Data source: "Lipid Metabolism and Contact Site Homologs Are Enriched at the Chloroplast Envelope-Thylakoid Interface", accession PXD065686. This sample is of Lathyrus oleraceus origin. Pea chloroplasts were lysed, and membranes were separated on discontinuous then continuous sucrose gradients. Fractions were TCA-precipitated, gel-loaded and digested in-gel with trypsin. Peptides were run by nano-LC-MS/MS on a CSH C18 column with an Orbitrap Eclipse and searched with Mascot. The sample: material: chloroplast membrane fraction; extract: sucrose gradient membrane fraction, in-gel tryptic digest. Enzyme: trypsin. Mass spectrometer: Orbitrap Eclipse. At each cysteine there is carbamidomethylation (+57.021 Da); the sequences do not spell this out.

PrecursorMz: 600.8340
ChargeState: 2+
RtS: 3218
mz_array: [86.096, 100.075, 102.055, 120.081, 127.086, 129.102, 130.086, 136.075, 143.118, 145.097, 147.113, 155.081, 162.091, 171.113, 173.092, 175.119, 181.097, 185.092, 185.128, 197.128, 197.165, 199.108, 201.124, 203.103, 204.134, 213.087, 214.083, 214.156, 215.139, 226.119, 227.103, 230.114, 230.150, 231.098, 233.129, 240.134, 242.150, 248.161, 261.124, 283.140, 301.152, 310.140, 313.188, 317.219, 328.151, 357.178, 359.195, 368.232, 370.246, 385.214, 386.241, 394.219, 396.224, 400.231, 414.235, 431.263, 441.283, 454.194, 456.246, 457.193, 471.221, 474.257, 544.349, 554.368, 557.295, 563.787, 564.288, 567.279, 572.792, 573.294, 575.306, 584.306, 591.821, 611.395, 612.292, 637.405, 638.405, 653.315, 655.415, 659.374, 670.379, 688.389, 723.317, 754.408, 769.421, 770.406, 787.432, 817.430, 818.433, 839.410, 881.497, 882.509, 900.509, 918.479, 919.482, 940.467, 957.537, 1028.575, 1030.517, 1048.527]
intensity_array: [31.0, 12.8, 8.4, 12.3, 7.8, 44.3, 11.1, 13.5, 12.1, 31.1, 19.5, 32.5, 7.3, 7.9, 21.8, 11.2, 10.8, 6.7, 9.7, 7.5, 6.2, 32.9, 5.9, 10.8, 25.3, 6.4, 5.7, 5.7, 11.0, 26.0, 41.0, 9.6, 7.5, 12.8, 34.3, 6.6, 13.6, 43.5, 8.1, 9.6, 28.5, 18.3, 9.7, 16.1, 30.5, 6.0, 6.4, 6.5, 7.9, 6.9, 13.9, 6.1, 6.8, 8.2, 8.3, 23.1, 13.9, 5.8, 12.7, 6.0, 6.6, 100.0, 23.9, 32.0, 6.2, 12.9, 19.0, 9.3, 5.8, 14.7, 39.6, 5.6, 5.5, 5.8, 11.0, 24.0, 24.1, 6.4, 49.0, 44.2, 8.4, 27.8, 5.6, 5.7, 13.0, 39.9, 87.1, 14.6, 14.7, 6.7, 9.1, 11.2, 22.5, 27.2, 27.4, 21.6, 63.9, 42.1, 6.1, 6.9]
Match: ATAGIQDLNLGK, probability 99%
Modified residues: none
Formula: C51H89N15O18
Theoretical neutral mass: 1199.6510 Da
Precursor mass error: +2.0 ppm
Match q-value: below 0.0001
Protein match: Pentatricopeptide repeat-containing protein (KIW84_014200, A0A9D5GYV4)
Species: Pisum sativum
Measured neutral mass: 1199.653 Da
Annotation: 86.096 = imm L/I | 129.102 = y1-H2O | 130.086 = y1-NH3 | 145.097 = a2 | 147.113 = y1 | 155.081 = b2-H2O | 173.092 = b2 | 204.134 = y2 | 226.119 = b3-H2O | 230.114 = int TAG | 242.150 = int AGI | 283.140 = b4-H2O | 301.152 = b4 | 317.219 = y3 | 357.178 = int IQD | 385.214 = y7-H2O 2+ | 386.241 = a5 | 394.219 = y7 2+ | 396.224 = b5-H2O | 414.235 = b5 | 431.263 = y4 | 456.246 = int DLNL | 471.221 = int QDLN | 544.349 = y5 | 659.374 = y6 | 769.421 = y7-H2O | 770.406 = b8 | 787.432 = y7 | 882.509 = y8-H2O | 900.509 = y8 | 957.537 = y9 | 1028.575 = y10
Probably mixed in: KQLALTPETELTPETK [z=3] - 248.161 = y2 | 370.246 = b3 | 441.283 = b4 | 474.257 = y4 | 554.368 = b5 | 575.306 = y5 | 655.415 = b6 | 688.389 = y6 | 817.430 = y7 | 918.479 = y8